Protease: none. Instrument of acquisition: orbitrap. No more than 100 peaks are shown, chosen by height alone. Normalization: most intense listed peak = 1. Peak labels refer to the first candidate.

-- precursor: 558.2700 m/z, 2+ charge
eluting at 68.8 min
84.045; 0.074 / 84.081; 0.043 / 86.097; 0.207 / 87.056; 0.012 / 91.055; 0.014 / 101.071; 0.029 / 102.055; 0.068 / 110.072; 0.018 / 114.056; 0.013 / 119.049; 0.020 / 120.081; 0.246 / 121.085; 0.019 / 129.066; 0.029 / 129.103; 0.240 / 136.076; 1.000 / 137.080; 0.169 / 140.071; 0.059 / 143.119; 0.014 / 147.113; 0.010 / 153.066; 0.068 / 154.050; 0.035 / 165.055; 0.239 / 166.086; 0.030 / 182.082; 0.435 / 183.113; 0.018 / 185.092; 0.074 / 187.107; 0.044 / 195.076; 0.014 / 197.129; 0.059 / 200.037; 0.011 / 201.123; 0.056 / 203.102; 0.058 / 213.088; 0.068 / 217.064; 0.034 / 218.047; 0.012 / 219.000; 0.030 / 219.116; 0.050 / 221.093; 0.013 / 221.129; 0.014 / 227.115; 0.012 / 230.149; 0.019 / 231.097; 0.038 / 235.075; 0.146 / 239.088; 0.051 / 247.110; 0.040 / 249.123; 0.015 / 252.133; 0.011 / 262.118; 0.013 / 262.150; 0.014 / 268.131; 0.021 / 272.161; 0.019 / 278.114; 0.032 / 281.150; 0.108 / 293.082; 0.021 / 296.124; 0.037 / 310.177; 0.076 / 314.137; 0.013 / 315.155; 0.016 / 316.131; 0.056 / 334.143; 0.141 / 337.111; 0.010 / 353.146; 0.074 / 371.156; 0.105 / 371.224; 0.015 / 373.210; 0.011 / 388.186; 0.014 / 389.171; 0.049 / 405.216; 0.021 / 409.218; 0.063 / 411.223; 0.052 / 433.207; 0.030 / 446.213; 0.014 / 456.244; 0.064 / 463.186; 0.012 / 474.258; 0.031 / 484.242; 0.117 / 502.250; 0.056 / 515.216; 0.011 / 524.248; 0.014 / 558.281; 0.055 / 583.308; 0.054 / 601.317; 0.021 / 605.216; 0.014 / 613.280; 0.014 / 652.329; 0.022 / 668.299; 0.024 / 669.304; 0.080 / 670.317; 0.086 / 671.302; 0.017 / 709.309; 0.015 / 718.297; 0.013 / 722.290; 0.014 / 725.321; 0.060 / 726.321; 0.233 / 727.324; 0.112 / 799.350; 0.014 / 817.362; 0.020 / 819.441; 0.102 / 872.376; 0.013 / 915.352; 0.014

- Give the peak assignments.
  y(1) +Y at 182.082, y(2) +V at 281.150, y(4) +SM[+15.9949] at 515.216, b(2) +ET at 231.097, b(4) +TG at 389.171, b(5) +I at 502.250, b(6) +V at 601.317, b(2)-H2O at 213.088, b(3)-H2O at 314.137, b(4)-H2O at 371.156, b(5)-H2O at 484.242, b(6)-H2O at 583.308, a(1) at 102.055, a(2) at 203.102, a(5) at 474.258, internal VS at 187.107, internal SM[+15.9949]-H2O at 217.064, internal M[+15.9949]V-CO at 219.116, internal SM[+15.9949] at 235.075, internal M[+15.9949]V at 247.110, internal TGI at 272.161, internal VSM[+15.9949]-H2O at 316.131, internal VSM[+15.9949] at 334.143, internal TTGI at 373.210, immonium E-H2O at 84.045, immonium L/I at 86.097, immonium Y at 136.076, immonium Y isotope at 137.080

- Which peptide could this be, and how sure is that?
  ETTGIVSM[+15.9949]VY 0.99

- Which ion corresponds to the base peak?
  Peak m/z 136.076 -> immonium Y: the immonium ion of tyrosine.

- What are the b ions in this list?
  b2, b4, b5 and b6.

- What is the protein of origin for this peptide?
  Vacuolar protein sorting-associated protein 45 (VPS45, Q9NRW7), residues 30 to 39.